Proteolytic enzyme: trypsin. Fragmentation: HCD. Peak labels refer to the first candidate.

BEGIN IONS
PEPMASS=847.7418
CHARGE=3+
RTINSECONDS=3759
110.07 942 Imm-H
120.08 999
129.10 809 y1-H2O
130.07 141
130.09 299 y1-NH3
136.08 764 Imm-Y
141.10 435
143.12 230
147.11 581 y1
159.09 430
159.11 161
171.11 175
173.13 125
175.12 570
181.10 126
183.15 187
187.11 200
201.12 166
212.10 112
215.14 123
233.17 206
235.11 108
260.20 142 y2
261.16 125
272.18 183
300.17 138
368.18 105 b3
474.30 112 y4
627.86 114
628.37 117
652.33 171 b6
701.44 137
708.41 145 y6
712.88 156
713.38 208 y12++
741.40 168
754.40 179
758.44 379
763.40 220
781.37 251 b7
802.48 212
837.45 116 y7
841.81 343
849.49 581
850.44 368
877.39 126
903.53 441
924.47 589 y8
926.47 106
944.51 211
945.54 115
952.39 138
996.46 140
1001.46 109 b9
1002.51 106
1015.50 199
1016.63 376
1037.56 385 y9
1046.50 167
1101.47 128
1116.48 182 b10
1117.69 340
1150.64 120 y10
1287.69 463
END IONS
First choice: MVHNGIEYGDM(ox)QLISEAYDVLK, probability 99%
Chemical formula: C111H173N27O37S2; Intensity explained: 35%; Bonds covered: 13 of 21; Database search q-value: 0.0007; Measured neutral mass: 2540.204 Da; Residues the ladder does not order: M1-H3, N4-I6, Y8-G9, M11-Q12, A17-Y18, D19-V20